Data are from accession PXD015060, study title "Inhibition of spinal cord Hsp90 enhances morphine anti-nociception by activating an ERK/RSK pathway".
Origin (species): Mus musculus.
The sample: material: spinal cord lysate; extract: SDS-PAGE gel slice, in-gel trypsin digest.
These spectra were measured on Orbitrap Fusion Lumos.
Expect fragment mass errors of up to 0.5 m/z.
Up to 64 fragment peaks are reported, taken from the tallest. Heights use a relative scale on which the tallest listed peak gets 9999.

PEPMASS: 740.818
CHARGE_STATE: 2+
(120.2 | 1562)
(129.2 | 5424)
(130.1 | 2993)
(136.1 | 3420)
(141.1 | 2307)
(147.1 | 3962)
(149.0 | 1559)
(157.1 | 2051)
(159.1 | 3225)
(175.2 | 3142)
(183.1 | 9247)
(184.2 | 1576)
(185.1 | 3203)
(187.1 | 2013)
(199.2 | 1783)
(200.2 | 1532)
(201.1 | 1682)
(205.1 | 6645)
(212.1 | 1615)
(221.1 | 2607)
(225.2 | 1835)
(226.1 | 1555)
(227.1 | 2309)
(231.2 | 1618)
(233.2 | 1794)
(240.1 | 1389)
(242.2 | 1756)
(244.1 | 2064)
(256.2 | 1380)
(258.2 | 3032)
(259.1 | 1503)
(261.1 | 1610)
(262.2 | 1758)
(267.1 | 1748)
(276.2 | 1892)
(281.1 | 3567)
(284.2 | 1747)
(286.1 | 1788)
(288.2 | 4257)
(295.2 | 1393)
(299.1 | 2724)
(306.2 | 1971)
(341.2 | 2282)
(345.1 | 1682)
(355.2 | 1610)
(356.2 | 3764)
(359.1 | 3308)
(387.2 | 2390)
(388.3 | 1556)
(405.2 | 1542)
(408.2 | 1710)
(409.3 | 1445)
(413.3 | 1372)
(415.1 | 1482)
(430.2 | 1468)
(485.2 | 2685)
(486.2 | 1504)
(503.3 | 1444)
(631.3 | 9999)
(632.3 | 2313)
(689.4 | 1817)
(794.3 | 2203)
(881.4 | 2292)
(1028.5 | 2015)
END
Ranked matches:
  M[Oxidation]GTFFSYPEEEK (confidence 0.99)
Mods: oxidation on M1 | Chemical formula: C67H93N13O23S | Intensity explained: 35% | Protein: SAM and SH3 domain-containing protein 1 (Sash1, P59808) | Residues: 362-373 | Neutral mass: 1479.621 Da
Peak assignments: 129.2 = y1-H2O; 136.1 = imm(Y); 147.1 = y1; 187.1 = b2-H2O; 205.1 = b2; 258.2 = y2-H2O; 276.2 = y2; 288.2 = b3-H2O; 306.2 = b3; 387.2 = y3-H2O; 405.2 = y3; 631.3 = y5; 632.3 = y5 13C; 794.3 = y6; 881.4 = y7; 1028.5 = y8